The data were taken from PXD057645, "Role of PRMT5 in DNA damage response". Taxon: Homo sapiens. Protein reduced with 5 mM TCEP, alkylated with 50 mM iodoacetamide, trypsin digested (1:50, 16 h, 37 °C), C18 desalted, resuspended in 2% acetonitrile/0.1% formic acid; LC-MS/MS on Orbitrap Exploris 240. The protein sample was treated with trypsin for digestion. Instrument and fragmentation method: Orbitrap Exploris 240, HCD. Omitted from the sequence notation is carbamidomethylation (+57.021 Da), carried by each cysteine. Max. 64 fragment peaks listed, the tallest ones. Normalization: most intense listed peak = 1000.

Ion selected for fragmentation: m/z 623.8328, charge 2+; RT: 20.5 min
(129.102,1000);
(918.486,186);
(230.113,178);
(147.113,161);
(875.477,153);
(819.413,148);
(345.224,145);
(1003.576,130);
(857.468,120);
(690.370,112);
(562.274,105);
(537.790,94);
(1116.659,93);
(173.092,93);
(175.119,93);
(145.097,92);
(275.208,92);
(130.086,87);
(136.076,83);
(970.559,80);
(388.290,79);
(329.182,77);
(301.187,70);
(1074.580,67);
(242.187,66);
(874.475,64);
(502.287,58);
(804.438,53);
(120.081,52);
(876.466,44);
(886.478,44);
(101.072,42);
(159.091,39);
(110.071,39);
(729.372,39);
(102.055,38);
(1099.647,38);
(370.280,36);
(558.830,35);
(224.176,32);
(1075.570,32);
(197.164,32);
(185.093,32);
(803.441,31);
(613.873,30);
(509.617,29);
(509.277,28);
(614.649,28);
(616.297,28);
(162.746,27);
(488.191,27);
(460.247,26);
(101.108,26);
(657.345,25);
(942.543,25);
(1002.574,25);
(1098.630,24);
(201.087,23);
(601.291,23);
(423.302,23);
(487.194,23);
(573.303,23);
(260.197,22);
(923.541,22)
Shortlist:
1. TAGVVEKMQQR	99%
Mods: none | Elemental formula: C51H91N17O17S | Precursor mass error: +0.9 ppm | Bonds covered: 8 of 10 | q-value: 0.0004 | From protein: Surfeit locus protein 6 (SURF6, O75683) | Organism: Homo sapiens | Residues whose order the peaks leave open: M8-Q10
Assignments: [(101.072, "immonium Q"), (101.108, "immonium K"), (102.055, "immonium E"), (145.097, "a2+"), (173.092, "b2+"), (175.119, "y1+"), (230.113, "b3+"), (301.187, "a4+"), (329.182, "b4+"), (509.277, "y8++"), (537.790, "y9++"), (562.274, "y4+"), (573.303, "y10++"), (690.370, "y5+"), (819.413, "y6+"), (918.486, "y7+"), (1074.580, "y9+")]